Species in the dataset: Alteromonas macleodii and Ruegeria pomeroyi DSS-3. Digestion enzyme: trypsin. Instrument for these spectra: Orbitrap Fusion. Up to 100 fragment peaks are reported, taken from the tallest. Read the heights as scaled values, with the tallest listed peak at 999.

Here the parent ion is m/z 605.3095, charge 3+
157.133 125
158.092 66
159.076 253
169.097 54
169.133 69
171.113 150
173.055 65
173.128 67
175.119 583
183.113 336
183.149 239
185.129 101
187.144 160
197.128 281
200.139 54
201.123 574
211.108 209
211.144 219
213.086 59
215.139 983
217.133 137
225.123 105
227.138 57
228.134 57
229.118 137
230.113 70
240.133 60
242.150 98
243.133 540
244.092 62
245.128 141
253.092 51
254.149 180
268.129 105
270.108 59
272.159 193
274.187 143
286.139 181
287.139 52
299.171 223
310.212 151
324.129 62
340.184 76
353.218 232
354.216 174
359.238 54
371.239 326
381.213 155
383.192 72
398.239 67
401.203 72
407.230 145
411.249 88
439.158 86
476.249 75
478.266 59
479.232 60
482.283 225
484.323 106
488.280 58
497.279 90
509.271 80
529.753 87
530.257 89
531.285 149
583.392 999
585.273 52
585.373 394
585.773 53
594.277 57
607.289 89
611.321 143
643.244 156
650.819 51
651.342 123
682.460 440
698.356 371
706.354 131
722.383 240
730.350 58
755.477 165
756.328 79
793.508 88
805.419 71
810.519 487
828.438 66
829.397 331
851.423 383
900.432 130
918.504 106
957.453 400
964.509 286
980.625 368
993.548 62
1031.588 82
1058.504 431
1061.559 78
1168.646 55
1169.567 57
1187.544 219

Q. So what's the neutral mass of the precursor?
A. From (m/z − 1.00728) × 3 we get 1812.907 Da.

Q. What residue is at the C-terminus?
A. Arginine [R].

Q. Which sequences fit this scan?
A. EIISALETGAMSEAHVR
Est. probability: 0.99

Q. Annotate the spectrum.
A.
m/z 175.12: y1
m/z 274.19: y2
m/z 411.25: y3
m/z 482.28: y4
m/z 611.32: y5
m/z 698.36: y6
m/z 829.40: y7
m/z 900.43: y8
m/z 957.45: y9
m/z 479.23: y9++
m/z 1058.50: y10
m/z 529.75: y10++
m/z 1187.54: y11
m/z 594.28: y11++
m/z 650.82: y12++
m/z 243.13: b2
m/z 158.09: y1-NH3
m/z 585.27: y11-H2O++
m/z 225.12: b2-H2O
m/z 215.14: a2
m/z 230.11: internal TGA
m/z 254.15: internal ISA-H2O
m/z 272.16: internal ISA
m/z 401.20: internal SALE
m/z 530.26: y10++ M+1
m/z 585.77: y11-H2O++ M+1
Likely interfering peptide: EVGLQVPLVVR, charge 2, m/z 604.87; its peaks: b2 229.12, b3 286.14, y5 583.39, y6 682.46, y7 810.52, y9 980.63